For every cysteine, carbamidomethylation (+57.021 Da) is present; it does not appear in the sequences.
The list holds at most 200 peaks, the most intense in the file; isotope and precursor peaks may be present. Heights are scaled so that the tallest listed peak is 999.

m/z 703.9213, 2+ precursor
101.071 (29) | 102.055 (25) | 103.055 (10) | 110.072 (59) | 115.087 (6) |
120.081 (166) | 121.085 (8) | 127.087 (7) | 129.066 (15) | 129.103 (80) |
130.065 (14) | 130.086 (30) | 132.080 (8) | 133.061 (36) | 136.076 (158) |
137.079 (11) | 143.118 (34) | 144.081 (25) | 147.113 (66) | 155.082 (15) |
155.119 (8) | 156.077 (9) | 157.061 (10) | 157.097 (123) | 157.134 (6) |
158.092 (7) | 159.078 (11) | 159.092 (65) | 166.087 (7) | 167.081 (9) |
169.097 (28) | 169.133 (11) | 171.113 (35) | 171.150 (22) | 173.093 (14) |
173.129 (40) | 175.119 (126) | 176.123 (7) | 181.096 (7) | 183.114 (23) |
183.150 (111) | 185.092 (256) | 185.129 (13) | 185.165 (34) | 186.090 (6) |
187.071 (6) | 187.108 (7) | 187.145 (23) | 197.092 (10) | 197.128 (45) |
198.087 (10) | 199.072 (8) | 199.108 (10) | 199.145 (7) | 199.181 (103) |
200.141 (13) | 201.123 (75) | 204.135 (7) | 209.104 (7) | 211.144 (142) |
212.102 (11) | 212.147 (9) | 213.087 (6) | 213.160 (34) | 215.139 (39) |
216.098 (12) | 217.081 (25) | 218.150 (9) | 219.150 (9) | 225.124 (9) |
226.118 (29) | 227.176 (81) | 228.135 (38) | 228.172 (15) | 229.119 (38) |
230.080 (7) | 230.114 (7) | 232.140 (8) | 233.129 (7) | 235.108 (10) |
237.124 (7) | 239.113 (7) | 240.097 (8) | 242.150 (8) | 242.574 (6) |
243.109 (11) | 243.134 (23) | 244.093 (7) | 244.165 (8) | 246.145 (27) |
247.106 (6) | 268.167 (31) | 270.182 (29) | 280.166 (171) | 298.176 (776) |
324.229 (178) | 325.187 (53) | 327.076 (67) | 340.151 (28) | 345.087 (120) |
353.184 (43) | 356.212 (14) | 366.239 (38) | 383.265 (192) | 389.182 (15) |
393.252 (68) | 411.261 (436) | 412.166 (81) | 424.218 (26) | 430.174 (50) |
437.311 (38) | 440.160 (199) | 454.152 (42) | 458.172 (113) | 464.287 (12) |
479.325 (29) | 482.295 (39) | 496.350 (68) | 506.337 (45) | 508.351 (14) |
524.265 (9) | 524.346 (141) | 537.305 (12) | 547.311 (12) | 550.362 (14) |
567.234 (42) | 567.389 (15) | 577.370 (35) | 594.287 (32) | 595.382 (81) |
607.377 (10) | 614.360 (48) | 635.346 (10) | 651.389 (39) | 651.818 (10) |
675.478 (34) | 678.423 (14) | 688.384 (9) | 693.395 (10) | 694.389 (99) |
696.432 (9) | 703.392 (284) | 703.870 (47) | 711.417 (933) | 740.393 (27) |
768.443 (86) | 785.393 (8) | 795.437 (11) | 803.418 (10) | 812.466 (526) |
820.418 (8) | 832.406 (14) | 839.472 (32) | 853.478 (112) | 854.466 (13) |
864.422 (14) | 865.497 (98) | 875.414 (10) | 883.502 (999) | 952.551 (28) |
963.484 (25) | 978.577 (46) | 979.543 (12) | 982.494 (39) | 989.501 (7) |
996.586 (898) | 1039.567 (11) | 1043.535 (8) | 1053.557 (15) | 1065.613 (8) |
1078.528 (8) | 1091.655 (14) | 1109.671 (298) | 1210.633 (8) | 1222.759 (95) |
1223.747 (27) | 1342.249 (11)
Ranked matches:
  SPLLLATPPQITR | 0.99
Molecular formula: C64H111N17O18; Theoretical neutral mass: 1405.8293 Da; Mass error: -0.9 ppm; Cleavages seen: 8 of 12; From protein: Peroxin/Ferlin domain-containing protein (SMACR_12096, A0A8S9A2A7); Residues: 74-86; Taxon: Sordaria macrospora; Precursor neutral mass: 1405.828 Da; Stretches of unproven order: S1-P2, P9-T12
Fragment ions: 175.119 [y1]; 614.360 [y5]; 711.417 [y6]; 356.212 [y6++]; 812.466 [y7]; 883.502 [y8]; 996.586 [y9]; 1109.671 [y10]; 1222.759 [y11]; 185.092 [b2]; 298.176 [b3]; 411.261 [b4]; 524.346 [b5]; 595.382 [b6]; 696.432 [b7]; 158.092 [y1-NH3]; 694.389 [y6-NH3]; 795.437 [y7-NH3]; 865.497 [y8-H2O]; 978.577 [y9-H2O]; 1091.655 [y10-H2O]; 167.081 [b2-H2O]; 280.166 [b3-H2O]; 393.252 [b4-H2O]; 506.337 [b5-H2O]; 577.370 [b6-H2O]; 678.423 [b7-H2O]; 157.097 [a2]; 270.182 [a3]; 383.265 [a4]; 496.350 [a5]; 567.389 [a6]; 155.082 [int(AT-H2O)]; 157.134 [int(LA-CO)]; 171.113 [int(TP-CO)]; 173.093 [int(AT)]; 181.096 [int(TP-H2O)]; 183.150 [int(PL-CO)]; 185.129 [int(LA)]; 187.145 [int(IT-CO)]; 197.128 [int(IT-H2O)]; 199.108 [int(TP)]; 199.181 [int(LL-CO)]; 211.144 [int(PL)]; 215.139 [int(IT)]; 226.118 [int(PQ)]; 227.176 [int(LL)]; 242.150 [int(QI)]; 324.229 [int(PLL)]; 424.218 [int(TPPQ)]; 437.311 [int(PLLL)]; 508.351 [int(PLLLA)]; 537.305 [int(PPQIT)]; 101.071 [imm(Q)]; 176.123 [y1 13C]; 212.147 [int(PL) 13C]

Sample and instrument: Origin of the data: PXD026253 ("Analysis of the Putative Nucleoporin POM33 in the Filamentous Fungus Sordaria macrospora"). Source organism: Sordaria macrospora. Conditions of this sample: material: mycelium; medium: biomalt maize medium (BMM), liquid; time: 3 days growth; extract: anti-TagRFP-T pulldown, in-gel tryptic digest. The sample was digested using trypsin. Spectra were acquired on Q Exactive HF. These are deconvoluted peaks, so an ion of higher charge, the precursor included, can appear at its 1+ m/z.